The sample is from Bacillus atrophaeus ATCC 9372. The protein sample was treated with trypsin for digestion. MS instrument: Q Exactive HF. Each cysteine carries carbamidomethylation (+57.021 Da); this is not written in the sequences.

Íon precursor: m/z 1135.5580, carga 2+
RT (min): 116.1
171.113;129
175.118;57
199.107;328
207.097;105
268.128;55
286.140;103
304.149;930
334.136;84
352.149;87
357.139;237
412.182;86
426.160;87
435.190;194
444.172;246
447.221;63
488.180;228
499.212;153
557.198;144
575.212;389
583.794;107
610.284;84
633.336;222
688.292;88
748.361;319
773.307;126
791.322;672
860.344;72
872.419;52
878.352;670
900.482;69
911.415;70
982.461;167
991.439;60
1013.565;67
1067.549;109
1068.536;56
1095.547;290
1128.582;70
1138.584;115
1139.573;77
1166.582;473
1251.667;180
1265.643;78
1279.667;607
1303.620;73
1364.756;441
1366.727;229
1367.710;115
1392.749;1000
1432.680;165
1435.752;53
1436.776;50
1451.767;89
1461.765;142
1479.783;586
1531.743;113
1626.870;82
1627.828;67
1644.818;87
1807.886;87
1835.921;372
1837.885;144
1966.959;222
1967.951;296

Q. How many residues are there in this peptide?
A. Length: 21 residues.

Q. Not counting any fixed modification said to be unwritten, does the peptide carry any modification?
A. Nope.

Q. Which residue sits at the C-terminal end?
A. S, serine.

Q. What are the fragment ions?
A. 207.097 (y2) | 304.149 (y3) | 435.190 (y4) | 791.322 (y8) | 878.352 (y9) | 991.439 (y10) | 633.336 (b5) | 748.361 (b6) | 982.461 (b8) | 1095.547 (b9) | 1166.582 (b10) | 583.794 (b10^2) | 1279.667 (b11) | 1392.749 (b12) | 1479.783 (b13) | 1835.921 (b17) | 1966.959 (b18) | 286.140 (y3-H2O) | 773.307 (y8-H2O) | 860.344 (y9-H2O) | 1461.765 (b13-H2O) | 1067.549 (a9) | 1138.584 (a10) | 1251.667 (a11) | 1364.756 (a12) | 171.113 (int PT-CO) | 199.107 (int PT) | 357.139 (int PSGD) | 488.180 (int PSGDM) | 1967.951 (b18 iso1)

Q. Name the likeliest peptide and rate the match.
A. RIFTDDYALALISPSGDMPTS
Chance of being right: 99%

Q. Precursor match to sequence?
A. Using the theoretical m/z of 1135.5541, one obtains an error of +3.4 ppm.

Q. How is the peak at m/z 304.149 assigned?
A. m/z: 304.149 | Ion: y3 | Description: the last 3 residues (PTS), charge 1+